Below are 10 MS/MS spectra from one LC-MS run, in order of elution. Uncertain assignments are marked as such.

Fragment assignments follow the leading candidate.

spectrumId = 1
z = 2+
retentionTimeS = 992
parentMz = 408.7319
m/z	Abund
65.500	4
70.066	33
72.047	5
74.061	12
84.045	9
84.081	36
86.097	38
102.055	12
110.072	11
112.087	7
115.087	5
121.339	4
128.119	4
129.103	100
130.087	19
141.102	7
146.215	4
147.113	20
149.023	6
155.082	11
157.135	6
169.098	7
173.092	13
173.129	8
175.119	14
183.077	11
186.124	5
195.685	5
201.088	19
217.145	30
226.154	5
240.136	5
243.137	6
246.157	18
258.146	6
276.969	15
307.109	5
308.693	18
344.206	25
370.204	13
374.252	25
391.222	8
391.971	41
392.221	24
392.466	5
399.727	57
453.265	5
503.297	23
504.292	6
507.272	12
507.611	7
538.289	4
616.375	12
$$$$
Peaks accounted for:
y1	175.119
y2	246.157
y3	374.252
y4	503.297
y5	616.375
y5 2+	308.693
b2	201.088
b2-H2O	183.077
a1	102.055
a2	173.092
parent-H2O 2+	399.727
imm(E-H2O)	84.045
imm(K-NH3)	84.081
imm(L/I)	86.097
imm(R-NH3)	112.087
Peptide: EALEKAR (90%)
Cleavages seen: 5 of 6 | Measured neutral mass: 815.449 Da

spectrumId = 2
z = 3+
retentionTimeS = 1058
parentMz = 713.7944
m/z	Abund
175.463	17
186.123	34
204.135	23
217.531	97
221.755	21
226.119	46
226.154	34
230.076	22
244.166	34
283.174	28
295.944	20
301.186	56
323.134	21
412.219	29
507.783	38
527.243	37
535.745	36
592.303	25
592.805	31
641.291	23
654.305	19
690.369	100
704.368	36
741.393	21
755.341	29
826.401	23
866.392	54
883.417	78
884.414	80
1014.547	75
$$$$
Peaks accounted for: no assignments
Peptide: none found
Measured neutral mass: 2138.361 Da

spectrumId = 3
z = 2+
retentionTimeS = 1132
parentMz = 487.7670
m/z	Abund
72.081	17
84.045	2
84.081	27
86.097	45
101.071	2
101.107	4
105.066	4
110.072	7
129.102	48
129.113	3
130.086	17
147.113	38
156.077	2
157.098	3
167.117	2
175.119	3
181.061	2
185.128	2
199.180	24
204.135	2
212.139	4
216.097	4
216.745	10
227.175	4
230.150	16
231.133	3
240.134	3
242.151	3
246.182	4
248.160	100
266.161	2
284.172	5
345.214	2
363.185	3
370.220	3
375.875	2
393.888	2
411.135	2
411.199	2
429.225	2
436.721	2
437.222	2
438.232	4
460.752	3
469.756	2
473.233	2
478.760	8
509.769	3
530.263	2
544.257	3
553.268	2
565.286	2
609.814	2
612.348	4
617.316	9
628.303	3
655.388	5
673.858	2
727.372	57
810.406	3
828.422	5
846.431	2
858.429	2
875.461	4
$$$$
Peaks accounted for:
y1	147.113
y2	248.160
y3	363.185
y8	875.461
y8 2+	438.232
b2	157.098
b4	370.220
b6	612.348
b7	727.372
b8	828.422
y1-NH3	130.086
y2-H2O	230.150
y2-NH3	231.133
y8-NH3	858.429
y8-H2O 2+	429.225
b8-H2O	810.406
a2	129.102
parent-H2O 2+	478.760
imm(V)	72.081
imm(E-H2O)	84.045
imm(K-NH3)	84.081
imm(L/I)	86.097
imm(K)	101.107
imm(R)	129.113
Peptide: VGGRLEDTK (95%)
Cleavages seen: 6 of 8 | Measured neutral mass: 973.519 Da

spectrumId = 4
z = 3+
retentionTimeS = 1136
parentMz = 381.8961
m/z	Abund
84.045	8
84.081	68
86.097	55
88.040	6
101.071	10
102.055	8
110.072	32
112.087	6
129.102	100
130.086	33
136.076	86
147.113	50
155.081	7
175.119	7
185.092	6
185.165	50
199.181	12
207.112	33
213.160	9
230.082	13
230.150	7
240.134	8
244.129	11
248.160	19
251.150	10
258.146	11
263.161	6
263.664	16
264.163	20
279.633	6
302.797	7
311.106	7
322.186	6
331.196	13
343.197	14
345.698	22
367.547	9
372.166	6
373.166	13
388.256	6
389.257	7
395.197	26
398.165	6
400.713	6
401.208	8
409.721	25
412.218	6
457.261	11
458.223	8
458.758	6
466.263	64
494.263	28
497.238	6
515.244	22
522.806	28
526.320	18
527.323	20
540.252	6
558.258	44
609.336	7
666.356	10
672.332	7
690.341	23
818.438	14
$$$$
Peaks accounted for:
y1	147.113
y5	690.341
y6	818.438
y6 2+	409.721
y7 2+	466.263
y8 2+	522.806
b2	213.160
y1-H2O	129.102
y1-NH3	130.086
y2-H2O	258.146
y5-H2O	672.332
y6-H2O 2+	400.713
y6-NH3 2+	401.208
y7-H2O 2+	457.261
a2	185.165
imm(E-H2O)	84.045
imm(K-NH3)	84.081
imm(L/I)	86.097
imm(E)	102.055
imm(R-NH3)	112.087
Peptide: VILKEREEK (95%)
Cleavages seen: 5 of 8 | Measured neutral mass: 1142.666 Da

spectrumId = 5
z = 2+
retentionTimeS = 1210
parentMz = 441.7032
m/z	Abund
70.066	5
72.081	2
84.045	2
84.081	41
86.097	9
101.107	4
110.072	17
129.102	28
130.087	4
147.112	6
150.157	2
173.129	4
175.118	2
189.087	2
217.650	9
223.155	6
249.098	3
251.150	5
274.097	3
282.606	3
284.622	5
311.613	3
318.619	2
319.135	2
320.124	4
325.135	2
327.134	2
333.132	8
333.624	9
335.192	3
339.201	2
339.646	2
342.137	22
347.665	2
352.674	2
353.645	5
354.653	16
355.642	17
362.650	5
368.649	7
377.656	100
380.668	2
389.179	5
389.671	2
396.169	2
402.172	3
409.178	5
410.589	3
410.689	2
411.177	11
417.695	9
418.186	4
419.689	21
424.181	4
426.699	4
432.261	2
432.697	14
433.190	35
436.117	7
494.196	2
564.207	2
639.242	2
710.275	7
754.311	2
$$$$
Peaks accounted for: no assignments
Peptide: no reliable match
Measured neutral mass: 881.392 Da

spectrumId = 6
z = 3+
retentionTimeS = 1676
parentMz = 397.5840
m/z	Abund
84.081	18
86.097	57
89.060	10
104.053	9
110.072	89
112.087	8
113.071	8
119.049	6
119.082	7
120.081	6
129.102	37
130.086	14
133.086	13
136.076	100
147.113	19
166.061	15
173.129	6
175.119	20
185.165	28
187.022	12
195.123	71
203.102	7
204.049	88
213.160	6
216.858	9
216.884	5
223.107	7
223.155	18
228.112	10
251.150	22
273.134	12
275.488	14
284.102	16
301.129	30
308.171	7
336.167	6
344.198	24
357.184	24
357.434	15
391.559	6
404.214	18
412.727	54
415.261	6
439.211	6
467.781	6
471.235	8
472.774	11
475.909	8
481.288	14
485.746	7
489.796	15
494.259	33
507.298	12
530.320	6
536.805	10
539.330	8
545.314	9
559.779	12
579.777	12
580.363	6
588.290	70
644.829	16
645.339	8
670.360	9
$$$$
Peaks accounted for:
y1	147.113
y8 2+	489.796
y9 2+	539.330
b2	213.160
y1-H2O	129.102
y1-NH3	130.086
y8-NH3 2+	481.288
y9-H2O 2+	530.320
a2	185.165
imm(K-NH3)	84.081
imm(L/I)	86.097
imm(H)	110.072
imm(R-NH3)	112.087
Peptide: LVTPRVLQHK (45%)
Measured neutral mass: 1189.730 Da

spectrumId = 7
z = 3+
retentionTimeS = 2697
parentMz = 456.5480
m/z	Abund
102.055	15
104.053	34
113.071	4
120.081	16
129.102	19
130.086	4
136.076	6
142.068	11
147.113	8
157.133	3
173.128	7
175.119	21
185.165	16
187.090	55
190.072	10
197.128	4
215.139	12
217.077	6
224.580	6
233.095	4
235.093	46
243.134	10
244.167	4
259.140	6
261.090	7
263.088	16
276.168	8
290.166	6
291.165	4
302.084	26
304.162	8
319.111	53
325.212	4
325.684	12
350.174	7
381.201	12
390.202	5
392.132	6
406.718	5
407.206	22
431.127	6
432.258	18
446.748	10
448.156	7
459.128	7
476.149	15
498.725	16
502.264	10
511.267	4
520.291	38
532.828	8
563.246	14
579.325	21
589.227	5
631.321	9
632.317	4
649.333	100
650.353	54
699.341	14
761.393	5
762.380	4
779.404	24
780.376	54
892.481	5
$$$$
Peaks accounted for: no assignments
Peptide: none found
Measured neutral mass: 1366.622 Da
Several fragments fit a peptide of similar m/z: MMEIMTR, 2+, precursor 456.21. Ions: y1 175.119, b2 263.088, y2 276.168, b3 392.132, y3 407.206, y4 520.291, y5 649.333, y6 780.376

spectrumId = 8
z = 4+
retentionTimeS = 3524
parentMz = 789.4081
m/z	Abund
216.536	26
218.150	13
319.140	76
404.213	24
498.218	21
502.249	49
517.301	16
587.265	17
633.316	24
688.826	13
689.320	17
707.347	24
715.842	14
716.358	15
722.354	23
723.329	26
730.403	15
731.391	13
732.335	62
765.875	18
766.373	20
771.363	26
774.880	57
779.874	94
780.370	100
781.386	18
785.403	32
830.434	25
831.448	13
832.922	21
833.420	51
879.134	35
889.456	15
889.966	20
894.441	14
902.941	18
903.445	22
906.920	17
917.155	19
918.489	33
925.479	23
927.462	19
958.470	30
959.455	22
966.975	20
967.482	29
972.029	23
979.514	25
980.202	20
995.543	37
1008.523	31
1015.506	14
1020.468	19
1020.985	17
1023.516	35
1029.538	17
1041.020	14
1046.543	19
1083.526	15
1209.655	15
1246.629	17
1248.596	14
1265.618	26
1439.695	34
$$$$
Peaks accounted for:
y4	502.249
y7	785.403
y9	995.543
y18 2+	972.029
y19 2+	1029.538
y25 3+	879.134
y28 3+	979.514
y29 3+	1008.523
Peptide: MSSTIFSTGGKDPLSANHSLKPLPSVPEEK (90%)
Cleavages seen: 8 of 29 | Measured neutral mass: 3153.603 Da

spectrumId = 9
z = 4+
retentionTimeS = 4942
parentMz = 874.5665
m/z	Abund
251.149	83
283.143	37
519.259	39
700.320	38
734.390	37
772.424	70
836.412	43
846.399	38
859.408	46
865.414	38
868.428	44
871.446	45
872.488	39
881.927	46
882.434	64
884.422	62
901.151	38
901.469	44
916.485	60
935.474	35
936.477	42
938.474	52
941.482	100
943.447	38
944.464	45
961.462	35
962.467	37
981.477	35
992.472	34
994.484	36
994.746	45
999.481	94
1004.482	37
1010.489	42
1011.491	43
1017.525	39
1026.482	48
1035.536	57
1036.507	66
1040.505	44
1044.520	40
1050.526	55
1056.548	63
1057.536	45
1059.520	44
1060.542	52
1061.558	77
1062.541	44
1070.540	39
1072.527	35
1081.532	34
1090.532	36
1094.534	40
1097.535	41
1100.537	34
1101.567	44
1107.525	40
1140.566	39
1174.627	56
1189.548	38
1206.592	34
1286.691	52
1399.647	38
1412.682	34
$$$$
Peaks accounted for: no assignments
Peptide: unknown
Measured neutral mass: 3494.237 Da

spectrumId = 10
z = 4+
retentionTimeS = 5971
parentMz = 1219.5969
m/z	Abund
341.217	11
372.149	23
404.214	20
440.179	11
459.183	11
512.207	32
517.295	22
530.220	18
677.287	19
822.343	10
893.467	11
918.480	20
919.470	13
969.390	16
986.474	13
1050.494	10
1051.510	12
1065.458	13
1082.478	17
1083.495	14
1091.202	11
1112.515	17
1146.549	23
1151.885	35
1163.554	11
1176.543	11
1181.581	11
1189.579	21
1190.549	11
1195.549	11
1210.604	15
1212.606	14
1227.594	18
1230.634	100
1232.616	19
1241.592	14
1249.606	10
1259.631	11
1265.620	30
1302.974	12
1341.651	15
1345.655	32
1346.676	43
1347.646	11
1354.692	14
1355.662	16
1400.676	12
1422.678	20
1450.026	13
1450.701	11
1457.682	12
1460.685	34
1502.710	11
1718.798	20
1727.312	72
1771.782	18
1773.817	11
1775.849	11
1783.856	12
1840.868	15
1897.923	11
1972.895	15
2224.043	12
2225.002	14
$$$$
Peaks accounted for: no assignments
Peptide: unknown
Measured neutral mass: 4874.358 Da

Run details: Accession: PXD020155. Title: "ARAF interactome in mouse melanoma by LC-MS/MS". The sample derives from Mus musculus. Sample conditions: strain: NRAS-mutated mouse melanoma cells; material: cultured melanoma cells; medium: HAM F-12 with 10% fetal bovine serum; extract: anti-ARAF immunoprecipitation, on-bead tryptic digest. The protease used was trypsin. Instrument and fragmentation method: Q Exactive HF-X, HCD.